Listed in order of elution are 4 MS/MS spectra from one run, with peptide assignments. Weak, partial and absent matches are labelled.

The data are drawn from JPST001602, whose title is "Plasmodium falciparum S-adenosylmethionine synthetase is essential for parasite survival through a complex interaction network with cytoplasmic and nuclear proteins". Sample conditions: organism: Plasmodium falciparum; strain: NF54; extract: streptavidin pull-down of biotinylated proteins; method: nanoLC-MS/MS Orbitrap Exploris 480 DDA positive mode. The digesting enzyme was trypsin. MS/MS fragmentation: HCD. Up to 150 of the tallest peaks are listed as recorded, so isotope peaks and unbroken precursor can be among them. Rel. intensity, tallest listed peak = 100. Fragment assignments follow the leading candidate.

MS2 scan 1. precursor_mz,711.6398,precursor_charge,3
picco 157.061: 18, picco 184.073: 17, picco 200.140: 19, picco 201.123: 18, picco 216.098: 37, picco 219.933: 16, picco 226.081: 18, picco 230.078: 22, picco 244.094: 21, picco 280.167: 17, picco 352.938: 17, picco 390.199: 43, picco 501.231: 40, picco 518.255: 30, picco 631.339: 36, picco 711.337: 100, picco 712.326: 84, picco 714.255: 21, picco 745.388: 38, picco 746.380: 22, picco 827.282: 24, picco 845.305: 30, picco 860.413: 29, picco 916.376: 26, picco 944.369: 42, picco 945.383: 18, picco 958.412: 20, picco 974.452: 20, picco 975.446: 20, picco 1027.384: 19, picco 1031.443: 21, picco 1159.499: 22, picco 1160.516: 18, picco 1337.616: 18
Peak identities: no assignments
Likeliest peptide: no peptide assigned

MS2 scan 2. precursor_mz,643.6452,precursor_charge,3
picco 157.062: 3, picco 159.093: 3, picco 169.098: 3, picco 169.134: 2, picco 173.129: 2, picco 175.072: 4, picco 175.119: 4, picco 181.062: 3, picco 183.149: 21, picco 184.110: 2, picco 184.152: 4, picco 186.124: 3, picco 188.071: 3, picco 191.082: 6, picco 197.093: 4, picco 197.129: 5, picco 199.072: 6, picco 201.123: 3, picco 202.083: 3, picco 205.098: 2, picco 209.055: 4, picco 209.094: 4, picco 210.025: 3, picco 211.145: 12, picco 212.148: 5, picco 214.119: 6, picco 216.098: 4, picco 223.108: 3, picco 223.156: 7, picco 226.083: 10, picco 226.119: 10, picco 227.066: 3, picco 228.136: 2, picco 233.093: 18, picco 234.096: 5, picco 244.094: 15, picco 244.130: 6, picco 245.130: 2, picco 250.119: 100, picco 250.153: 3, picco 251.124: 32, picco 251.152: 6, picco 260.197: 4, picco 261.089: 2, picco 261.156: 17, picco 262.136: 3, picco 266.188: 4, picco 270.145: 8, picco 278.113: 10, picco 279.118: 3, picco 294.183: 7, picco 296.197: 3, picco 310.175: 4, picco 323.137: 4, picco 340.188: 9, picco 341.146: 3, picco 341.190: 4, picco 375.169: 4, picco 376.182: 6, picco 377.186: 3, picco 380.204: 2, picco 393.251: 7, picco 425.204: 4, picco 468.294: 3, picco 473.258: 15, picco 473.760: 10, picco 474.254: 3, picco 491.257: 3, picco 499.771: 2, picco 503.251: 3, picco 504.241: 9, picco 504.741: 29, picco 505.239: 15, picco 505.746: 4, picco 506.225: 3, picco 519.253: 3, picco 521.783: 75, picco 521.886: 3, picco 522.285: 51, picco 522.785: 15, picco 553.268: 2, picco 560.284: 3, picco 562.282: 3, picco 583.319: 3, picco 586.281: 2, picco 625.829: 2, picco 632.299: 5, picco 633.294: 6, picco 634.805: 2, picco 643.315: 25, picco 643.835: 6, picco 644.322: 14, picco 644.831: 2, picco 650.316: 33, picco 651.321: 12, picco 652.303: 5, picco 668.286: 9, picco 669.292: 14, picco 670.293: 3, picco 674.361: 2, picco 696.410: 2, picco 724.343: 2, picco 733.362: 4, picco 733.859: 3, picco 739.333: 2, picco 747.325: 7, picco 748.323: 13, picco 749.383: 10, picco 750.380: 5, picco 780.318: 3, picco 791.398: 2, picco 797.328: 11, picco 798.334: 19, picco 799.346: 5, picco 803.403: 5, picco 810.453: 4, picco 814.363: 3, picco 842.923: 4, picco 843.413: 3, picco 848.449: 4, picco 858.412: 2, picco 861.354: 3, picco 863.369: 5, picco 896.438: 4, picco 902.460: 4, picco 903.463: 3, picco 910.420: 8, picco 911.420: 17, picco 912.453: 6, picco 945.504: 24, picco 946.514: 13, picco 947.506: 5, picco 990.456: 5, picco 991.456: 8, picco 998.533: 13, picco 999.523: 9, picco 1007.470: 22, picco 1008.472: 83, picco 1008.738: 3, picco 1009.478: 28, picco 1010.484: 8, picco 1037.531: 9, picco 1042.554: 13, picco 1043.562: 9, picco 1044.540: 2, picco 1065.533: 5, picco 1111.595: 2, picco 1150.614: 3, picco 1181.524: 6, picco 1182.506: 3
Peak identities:
* 310.175 = y2 +YK
* 674.361 = y5 +HNI
* 803.403 = y6 +E
* 902.460 = y7 +V
* 1065.533 = y8 +Y
* 733.362 = y12++
* 858.412 = y14++ +SY
* 214.119 = b2 +VN
* 724.343 = y12-H2O++
* 197.093 = b2-NH3
* 186.124 = a2
* 733.859 = y12++ iso1
* 903.463 = y7 iso1
Likeliest peptide: VNSYGTNQYVEHNIYK
Confidence in the match: tentative, 55%
Probably co-isolated: ENPPVVPQYDK, 2+, precursor 643.33. Ions: b2 244.094, b3 341.146, y3 425.204, y5 650.316, y6 749.383, y7 848.449, y8 945.504, y9 1042.554

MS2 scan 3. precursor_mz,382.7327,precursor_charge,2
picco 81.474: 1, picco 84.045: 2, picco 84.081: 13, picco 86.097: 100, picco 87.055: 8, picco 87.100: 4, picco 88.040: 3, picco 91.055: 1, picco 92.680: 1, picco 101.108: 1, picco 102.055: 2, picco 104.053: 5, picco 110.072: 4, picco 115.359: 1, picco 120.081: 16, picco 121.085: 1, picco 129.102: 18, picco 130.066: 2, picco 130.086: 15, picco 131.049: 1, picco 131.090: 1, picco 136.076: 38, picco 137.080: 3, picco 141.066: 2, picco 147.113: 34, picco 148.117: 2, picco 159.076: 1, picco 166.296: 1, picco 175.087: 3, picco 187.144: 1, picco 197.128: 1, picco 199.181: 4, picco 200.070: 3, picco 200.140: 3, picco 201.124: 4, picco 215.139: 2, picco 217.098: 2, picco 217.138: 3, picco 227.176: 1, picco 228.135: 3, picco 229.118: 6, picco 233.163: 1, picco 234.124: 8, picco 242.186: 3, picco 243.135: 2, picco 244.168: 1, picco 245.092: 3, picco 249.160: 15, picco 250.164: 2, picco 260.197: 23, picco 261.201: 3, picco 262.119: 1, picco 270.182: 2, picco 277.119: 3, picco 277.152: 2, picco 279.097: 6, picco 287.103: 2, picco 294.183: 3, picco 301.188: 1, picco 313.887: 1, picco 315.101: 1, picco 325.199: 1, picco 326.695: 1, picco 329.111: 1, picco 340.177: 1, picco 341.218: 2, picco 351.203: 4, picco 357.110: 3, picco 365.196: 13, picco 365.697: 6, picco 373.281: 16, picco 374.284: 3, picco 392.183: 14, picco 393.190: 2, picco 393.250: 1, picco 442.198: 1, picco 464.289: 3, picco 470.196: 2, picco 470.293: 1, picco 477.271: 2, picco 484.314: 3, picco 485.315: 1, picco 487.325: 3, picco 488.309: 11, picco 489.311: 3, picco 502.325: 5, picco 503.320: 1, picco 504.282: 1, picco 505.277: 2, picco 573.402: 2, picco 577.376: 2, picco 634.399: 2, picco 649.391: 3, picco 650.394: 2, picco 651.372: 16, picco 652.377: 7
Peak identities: no assignments
Likeliest peptide: not identified

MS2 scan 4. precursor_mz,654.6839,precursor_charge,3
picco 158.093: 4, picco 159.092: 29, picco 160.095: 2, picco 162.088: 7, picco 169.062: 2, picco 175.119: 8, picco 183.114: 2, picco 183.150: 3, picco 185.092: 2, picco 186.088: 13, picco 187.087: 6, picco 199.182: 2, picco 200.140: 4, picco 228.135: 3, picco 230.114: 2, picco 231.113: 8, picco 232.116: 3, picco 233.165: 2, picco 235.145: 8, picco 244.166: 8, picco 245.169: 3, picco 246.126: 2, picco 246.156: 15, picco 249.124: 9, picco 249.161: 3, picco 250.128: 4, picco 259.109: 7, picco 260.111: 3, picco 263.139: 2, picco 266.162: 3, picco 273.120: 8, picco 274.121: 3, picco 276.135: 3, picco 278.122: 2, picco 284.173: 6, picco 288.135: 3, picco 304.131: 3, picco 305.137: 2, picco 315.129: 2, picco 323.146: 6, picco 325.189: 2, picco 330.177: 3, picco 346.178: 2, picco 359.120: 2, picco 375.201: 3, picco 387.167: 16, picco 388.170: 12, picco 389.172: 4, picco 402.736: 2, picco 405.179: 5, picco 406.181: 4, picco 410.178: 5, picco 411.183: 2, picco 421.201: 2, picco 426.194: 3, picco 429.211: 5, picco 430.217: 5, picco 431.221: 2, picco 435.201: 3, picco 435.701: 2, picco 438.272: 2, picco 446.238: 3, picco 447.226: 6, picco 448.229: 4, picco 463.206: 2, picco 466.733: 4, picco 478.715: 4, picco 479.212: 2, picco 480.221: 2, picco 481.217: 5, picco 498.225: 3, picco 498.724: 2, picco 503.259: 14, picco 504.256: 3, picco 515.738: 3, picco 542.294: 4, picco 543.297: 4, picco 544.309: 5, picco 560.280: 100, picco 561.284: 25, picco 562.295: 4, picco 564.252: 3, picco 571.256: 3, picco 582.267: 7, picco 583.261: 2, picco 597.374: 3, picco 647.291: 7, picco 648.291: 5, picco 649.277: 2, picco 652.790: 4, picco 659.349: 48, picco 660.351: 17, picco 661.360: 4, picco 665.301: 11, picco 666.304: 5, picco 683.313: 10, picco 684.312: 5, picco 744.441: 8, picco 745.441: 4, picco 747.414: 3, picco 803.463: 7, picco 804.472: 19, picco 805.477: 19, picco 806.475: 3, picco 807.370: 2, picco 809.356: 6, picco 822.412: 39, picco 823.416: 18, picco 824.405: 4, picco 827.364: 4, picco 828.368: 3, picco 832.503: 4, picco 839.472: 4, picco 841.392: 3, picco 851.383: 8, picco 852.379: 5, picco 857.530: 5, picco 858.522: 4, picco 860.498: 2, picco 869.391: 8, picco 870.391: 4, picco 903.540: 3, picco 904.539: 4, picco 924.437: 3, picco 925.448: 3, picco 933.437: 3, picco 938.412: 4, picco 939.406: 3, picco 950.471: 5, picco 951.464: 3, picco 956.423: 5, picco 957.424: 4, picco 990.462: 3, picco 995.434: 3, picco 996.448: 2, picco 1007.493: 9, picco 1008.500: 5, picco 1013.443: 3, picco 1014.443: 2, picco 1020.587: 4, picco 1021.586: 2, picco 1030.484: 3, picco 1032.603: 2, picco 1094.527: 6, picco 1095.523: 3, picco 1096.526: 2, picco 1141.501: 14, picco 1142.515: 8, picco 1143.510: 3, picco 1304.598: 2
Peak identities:
* 284.173 = y2 +HK
* 597.374 = y5 +SII
* 744.441 = y6 +F
* 857.530 = y7 +L
* 1020.587 = y8 +Y
* 230.114 = b2 +QT
* 266.162 = y2-H2O
* 325.189 = b3-H2O
* 438.272 = b4-H2O
* 924.437 = b8-H2O
* 745.441 = y6 iso1
* 925.448 = b8-H2O iso1
* 1021.586 = y8 iso1
Likeliest peptide: QTLIENNEYLFSIIHK
Confidence in the match: leaning, 65%
Probably co-isolated: NAHSATTWSGQYVGGAEAR, 3+, precursor 654.98. Ions: y1 175.119, b2 186.088, y2 246.156, b3 323.146, y3 375.201, b4 410.178, y4 446.238, b5 481.217, y5 503.259, y6 560.280, b6 582.267, y7 659.349, b7 683.313, y8 822.412, b8 869.391, y9 950.471, b9 956.423, y10 1007.493, b10 1013.443, y11 1094.527, b11 1141.501